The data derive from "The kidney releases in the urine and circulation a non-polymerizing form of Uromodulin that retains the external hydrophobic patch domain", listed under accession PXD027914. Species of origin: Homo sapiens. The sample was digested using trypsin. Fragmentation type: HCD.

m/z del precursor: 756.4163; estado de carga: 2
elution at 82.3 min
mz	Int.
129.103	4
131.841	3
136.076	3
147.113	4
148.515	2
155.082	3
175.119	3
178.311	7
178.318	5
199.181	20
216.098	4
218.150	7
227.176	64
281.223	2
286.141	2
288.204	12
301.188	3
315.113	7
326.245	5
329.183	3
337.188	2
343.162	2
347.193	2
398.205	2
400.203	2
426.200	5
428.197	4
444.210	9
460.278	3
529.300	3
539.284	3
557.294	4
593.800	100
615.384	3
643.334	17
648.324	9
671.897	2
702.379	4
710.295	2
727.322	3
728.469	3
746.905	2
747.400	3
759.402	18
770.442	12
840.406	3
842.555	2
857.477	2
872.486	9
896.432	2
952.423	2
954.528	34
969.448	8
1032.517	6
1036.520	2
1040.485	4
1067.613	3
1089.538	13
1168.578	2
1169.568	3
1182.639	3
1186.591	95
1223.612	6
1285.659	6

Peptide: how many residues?
14 residues in total.

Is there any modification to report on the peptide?
Yes. Present: carbamidomethylation on C6.

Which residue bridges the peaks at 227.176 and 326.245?
A gap of 99.069 fits valine (V), residue mass 99.068.

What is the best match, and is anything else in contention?
1. ILVPGC(+57.02)LGNQLEAK, firm

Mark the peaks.
147.11	y1 +K
218.15	y2 +A
347.19	y3 +E
460.28	y4 +L
702.38	y6 +NQ
759.40	y7 +G
872.49	y8 +L
1032.52	y9 +C(+57.02)
1089.54	y10 +G
1186.59	y11 +P
593.80	y11++
1285.66	y12 +V
643.33	y12++
227.18	b2 +IL
326.25	b3 +V
129.10	y1-H2O
329.18	y3-H2O
1168.58	y11-H2O
1169.57	y11-NH3
199.18	a2
155.08	int PG
315.11	int PGC(+57.02)
428.20	int PGC(+57.02)L

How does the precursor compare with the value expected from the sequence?
The theoretical value, m/z 756.4162, yields a relative error of +0.2 ppm.

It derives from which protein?
Phosphatidylcholine-sterol acyltransferase (LCAT, P04180), residues 50 to 63.

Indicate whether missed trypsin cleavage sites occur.
There are none.